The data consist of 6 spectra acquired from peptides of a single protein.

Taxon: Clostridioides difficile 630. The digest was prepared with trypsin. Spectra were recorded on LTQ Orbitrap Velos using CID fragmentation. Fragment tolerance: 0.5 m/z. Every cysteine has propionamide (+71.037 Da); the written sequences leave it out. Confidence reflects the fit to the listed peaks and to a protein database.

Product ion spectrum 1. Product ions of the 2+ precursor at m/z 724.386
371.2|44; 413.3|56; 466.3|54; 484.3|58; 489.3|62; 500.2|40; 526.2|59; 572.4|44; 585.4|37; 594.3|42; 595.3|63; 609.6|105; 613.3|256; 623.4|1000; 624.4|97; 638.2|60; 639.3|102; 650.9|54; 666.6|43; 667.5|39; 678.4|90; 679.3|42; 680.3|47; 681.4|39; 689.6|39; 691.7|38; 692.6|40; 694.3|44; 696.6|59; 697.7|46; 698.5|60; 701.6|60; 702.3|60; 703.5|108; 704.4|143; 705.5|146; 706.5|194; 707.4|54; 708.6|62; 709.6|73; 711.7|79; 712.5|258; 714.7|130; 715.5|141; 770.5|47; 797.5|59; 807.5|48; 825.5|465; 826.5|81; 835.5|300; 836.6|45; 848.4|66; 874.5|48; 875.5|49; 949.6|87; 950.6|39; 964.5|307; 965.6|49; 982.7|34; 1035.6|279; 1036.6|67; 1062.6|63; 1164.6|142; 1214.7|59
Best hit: IGIEAEIVPYESK
Confidence: 99%
Could also be: none in contention
Peak annotations:
mz,ion
526.2,y4
623.4,y5
835.5,y7
964.5,y8
1035.6,y9
1164.6,y10
639.3,y11++
413.3,b4
484.3,b5
613.3,b6
825.5,b8
1214.7,b11
704.4,y6-H2O
466.3,b5-H2O
595.3,b6-H2O
807.5,b8-H2O
797.5,a8
715.5,p-H2O++
624.4,y5 iso1
826.5,b8 iso1
836.6,y7 iso1
965.6,y8 iso1
1036.6,y9 iso1

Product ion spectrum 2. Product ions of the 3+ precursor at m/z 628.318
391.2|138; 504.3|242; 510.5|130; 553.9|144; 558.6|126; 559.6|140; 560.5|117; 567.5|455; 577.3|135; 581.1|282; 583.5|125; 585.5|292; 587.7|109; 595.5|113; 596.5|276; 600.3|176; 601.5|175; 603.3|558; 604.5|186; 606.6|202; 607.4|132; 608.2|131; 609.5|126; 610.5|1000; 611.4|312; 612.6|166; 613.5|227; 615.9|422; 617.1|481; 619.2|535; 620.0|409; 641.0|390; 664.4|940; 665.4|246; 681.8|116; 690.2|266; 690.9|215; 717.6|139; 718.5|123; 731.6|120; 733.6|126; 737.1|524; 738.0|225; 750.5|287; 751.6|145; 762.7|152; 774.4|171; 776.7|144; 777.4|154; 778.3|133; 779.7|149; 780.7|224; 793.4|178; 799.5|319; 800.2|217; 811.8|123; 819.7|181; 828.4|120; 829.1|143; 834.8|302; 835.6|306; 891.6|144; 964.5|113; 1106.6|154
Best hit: LNYIVFNQNISNMANK
Confidence: 99%
Could also be: none in contention
Peak annotations:
mz,ion
577.3,y5
664.4,y6
777.4,y7
891.6,y8
510.5,y9++
567.5,y10++
641.0,y11++
828.4,y14++
391.2,b3
504.3,b4
603.3,b5
750.5,b6
1106.6,b9
553.9,b9++
610.5,b10++
776.7,b13++
665.4,y6 iso1
751.6,b6 iso1

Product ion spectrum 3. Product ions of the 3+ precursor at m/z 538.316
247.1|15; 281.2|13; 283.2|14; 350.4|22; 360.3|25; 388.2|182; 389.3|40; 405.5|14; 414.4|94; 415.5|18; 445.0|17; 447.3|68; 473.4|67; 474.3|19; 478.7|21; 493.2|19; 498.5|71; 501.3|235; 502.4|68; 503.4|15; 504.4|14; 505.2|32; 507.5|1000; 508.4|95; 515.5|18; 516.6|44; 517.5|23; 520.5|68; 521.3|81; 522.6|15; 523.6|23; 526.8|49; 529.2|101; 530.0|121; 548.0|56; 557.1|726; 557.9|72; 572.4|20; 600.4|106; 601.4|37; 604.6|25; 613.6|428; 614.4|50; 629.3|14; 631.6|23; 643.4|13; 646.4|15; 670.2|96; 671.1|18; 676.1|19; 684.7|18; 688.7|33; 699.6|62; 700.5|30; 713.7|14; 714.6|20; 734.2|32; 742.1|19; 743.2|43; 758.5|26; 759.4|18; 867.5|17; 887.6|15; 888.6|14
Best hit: (-17.03)-QYLLVGEKPVKVEK
Confidence: 99%
Could also be: none in contention
Peak annotations:
mz,ion
699.6,y6
350.4,y6++
414.4,y7++
507.5,y9++
557.1,y10++
613.6,y11++
670.2,y12++
388.2,b3
501.3,b4
600.4,b5
734.2,b13++
360.3,a3
389.3,b3 iso1
502.4,b4 iso1
601.4,b5 iso1
700.5,y6 iso1

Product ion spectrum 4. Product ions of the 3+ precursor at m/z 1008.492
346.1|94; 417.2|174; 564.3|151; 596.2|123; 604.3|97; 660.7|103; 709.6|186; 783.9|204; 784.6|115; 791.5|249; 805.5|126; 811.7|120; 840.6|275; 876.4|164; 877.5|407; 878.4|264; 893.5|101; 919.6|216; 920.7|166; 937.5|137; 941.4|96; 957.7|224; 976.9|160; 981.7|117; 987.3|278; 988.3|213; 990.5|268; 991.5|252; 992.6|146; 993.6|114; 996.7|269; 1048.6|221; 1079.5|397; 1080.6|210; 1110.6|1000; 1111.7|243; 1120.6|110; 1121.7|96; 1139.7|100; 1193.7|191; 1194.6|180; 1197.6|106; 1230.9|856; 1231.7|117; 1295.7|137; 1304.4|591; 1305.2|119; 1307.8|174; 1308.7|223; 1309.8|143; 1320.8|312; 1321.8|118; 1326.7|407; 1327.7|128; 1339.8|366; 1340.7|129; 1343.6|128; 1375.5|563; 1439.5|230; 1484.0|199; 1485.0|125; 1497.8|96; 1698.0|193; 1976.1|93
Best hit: (-17.03)-QIQQDISKDAPIYTIDYEQNLM(+15.99)AAQK
Confidence: 99%
Could also be: none in contention
Peak annotations:
mz,ion
417.2,y4
564.3,y5
791.5,y7
919.6,y8
1048.6,y9
1326.7,y11
957.7,y16++
596.2,b5
709.6,b6
1110.6,b10
604.3,b11++
1320.8,b12
1484.0,b13
1698.0,b15
1976.1,b17
1230.9,b21++
1304.4,b22++
1339.8,b23++
1375.5,b24++
1439.5,b25++
1193.7,y10-H2O
1308.7,y11-H2O
840.6,b15-H2O++
1111.7,b10 iso1
1194.6,y10-H2O iso1
1309.8,y11-H2O iso1
1321.8,b12 iso1
1327.7,y11 iso1
1485.0,b13 iso1

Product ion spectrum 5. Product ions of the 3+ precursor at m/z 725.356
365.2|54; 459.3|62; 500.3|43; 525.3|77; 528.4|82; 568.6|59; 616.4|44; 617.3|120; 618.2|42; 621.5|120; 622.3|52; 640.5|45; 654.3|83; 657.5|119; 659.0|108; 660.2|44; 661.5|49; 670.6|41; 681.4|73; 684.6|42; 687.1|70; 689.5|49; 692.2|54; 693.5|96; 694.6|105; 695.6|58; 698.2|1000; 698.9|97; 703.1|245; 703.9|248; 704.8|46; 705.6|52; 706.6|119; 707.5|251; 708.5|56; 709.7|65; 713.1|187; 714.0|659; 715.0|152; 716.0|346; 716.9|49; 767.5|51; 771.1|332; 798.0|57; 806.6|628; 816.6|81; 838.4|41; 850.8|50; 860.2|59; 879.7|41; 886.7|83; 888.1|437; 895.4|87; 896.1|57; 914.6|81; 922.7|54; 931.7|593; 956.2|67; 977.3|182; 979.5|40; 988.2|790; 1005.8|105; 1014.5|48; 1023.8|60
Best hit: QALSYALNRNEM(+15.99)IESAYGK
Confidence: 99%
Could also be: none in contention
Peak annotations:
mz,ion
525.3,y5
654.3,y6
767.5,y7
914.6,y8
657.5,y11++
771.1,y13++
806.6,y14++
888.1,y15++
931.7,y16++
621.5,y16+++
988.2,y17++
659.0,y17+++
616.4,b6-H2O
617.3,b6-NH3
816.6,b14-H2O++
895.4,b16-H2O++
1005.8,b18-H2O++
618.2,b6-NH3 iso1

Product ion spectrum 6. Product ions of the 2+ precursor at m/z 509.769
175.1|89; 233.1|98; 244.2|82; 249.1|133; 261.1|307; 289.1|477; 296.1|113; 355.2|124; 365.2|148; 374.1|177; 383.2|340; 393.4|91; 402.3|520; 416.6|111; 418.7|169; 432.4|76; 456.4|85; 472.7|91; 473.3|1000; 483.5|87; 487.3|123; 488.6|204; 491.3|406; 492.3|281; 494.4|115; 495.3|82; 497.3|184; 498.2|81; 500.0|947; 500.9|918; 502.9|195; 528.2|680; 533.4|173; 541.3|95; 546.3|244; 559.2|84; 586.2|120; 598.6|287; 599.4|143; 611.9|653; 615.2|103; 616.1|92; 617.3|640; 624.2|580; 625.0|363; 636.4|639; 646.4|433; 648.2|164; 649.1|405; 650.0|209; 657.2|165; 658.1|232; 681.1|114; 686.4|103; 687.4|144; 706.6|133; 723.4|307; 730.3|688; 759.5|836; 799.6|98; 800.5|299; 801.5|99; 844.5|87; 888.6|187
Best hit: (-17.03)-QALSYALNR
Confidence: 99%
Could also be: none in contention
Peak annotations:
mz,ion
175.1,y1
289.1,y2
402.3,y3
473.3,y4
636.4,y5
723.4,y6
418.7,y7++
296.1,b3
383.2,b4
546.3,b5
617.3,b6
730.3,b7
844.5,b8
365.2,b4-H2O
355.2,a4

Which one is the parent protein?
ABC-type transport system, oligopeptide-family solute-binding protein (appA, Q183A6).

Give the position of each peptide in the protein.
QYLLVGEKPVKVEK (134-147), LNYIVFNQNISNMANK (278-293), QALSYALNR (297-305), QALSYALNRNEMIESAYGK (297-315), IGIEAEIVPYESK (386-398), QIQQDISKDAPIYTIDYEQNLMAAQK (469-494).

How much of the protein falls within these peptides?
17%, that is 88 of 519 residues.